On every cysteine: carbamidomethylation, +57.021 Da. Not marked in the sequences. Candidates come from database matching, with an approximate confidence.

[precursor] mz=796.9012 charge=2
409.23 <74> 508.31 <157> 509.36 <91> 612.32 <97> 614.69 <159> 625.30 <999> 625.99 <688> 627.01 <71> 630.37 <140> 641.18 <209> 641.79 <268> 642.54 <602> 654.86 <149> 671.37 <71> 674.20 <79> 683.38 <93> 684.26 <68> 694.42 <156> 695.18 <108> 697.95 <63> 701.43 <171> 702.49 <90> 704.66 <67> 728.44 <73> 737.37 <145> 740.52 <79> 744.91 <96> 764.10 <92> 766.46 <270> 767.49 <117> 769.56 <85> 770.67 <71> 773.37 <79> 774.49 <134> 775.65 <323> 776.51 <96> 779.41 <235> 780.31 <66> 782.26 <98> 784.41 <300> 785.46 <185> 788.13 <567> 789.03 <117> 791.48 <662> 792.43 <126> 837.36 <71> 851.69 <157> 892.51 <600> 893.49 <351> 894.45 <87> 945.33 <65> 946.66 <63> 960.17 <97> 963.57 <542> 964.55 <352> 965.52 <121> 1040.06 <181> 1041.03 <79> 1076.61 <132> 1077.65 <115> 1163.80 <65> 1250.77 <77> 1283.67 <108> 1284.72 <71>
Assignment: IGGDSSLATPGEVYAR (prob. 99%)
Modifications: none | Share of listed intensity explained: 50% | Protein match: 6-phosphofructo-2-kinase domain-containing protein (CHLRE_16g652150v5, A0A2K3CSW6) | Organism: Chlamydomonas reinhardtii | Measured neutral mass: 1591.788 Da | Stretches of unproven order: G2-D4, G11-E12, Y14-R16
Fragment annotation: y3 at 409.23; y4 at 508.31; y6 at 694.42; y7 at 791.48; y8 at 892.51; y9 at 963.57; y10 at 1076.61; y11 at 1163.80; y12 at 1250.77; y12++ at 625.99; y15++ at 740.52; b7 at 630.37; b8 at 701.43; y7-H2O at 773.37; y9-NH3 at 946.66; b7-H2O at 612.32; b9-H2O at 784.41; b8-H2O or y13++ at 683.38; a9 or y7-NH3 at 774.49; parent-H2O++ at 788.13; b8 13C at 702.49; b9-H2O 13C at 785.46; y7 13C at 792.43; y8 13C at 893.49; y9 13C at 964.55

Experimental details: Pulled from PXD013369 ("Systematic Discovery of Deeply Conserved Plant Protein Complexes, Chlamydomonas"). The sample was sourced from Chlamydomonas reinhardtii. Sample conditions: run type: fraction series; strain: UTEX 2337 (cell wall-less); material: whole cells; extract: nuclear extract (CelLytic PN kit); method: size exclusion fractionation (BioSep-SEC-s4000), Orbitrap Fusion; fraction: 27. The proteins were cleaved with trypsin. MS2 resolution: low (0.5 m/z tolerance).